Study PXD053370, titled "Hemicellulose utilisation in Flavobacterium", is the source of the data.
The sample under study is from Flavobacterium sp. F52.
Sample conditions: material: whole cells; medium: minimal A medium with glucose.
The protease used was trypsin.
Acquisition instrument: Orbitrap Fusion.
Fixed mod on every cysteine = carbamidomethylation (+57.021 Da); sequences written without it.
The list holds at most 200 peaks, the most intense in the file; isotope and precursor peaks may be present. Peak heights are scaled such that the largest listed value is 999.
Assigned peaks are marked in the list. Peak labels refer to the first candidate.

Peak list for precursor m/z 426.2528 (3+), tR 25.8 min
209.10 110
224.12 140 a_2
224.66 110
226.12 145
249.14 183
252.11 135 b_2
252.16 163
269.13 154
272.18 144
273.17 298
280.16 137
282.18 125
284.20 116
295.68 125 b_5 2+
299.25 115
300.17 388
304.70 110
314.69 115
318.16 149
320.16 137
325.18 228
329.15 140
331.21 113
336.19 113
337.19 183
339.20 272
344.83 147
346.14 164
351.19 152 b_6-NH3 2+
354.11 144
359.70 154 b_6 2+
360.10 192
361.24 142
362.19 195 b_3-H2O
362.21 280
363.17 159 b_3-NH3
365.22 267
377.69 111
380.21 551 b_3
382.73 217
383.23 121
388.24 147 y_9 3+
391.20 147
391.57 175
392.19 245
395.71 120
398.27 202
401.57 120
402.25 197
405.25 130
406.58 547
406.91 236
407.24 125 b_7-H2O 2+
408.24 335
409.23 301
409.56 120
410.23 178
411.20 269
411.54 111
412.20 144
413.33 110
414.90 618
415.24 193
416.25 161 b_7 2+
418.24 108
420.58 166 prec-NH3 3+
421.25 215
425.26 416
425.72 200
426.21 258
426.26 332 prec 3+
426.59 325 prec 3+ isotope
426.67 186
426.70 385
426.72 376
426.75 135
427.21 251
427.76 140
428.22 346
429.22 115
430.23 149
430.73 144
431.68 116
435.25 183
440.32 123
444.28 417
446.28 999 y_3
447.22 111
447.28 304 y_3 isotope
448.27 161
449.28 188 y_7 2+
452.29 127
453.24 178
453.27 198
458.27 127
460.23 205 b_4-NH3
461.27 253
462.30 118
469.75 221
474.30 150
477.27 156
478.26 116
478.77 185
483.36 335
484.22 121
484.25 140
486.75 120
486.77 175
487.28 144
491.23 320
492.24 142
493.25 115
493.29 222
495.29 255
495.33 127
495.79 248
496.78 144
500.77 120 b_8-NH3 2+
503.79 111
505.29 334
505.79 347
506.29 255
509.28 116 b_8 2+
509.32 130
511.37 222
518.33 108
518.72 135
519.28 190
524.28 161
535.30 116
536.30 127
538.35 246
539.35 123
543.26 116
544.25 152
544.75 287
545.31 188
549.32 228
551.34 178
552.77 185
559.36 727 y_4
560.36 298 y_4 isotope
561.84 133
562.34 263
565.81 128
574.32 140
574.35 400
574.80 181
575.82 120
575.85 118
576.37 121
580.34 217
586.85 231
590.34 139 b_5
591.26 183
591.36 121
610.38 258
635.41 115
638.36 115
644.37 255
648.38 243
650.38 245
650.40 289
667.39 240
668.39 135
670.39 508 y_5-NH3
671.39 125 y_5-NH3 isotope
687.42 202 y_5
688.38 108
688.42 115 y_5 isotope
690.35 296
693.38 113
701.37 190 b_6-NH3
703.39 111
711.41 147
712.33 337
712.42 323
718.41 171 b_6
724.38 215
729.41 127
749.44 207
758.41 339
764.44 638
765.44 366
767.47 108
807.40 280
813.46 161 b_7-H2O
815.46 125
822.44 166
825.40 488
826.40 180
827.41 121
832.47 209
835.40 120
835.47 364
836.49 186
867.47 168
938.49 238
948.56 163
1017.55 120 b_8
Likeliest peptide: NHKPLQLWLK
Confidence in the match: good
Modified residues: none
Calculated monoisotopic mass: 1275.7452 Da
Mass error: -6.7 ppm
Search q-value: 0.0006
Observed mass: 1275.737 Da